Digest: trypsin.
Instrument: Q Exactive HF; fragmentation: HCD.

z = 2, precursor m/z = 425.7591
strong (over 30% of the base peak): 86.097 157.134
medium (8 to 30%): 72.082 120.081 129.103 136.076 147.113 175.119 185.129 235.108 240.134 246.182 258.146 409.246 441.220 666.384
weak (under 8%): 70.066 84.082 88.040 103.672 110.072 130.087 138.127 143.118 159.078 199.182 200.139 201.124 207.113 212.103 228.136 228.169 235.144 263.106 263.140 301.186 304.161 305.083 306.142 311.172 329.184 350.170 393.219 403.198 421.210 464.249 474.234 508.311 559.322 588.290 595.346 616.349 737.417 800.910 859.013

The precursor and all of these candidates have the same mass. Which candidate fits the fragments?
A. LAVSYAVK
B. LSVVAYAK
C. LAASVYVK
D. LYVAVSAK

Answer: C
Matches among the b and y ions: 5 for A, 3 for B, 8 for C and 2 for D.

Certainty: 99%
Matched peaks:
immonium V	72.082
immonium K-NH3	84.082
immonium L/I	86.097
y1-H2O	129.103
y1-NH3	130.087
immonium Y	136.076
y1	147.113
a2	157.134
internal AS	159.078
b2	185.129
a3	228.169
internal VY-CO	235.144
internal ASV-H2O	240.134
y2	246.182
internal ASV	258.146
internal VY	263.140
internal AASV	329.184
internal SVY	350.170
y3	409.246
internal ASVY	421.210
y4	508.311
y5	595.346
y6	666.384
y7	737.417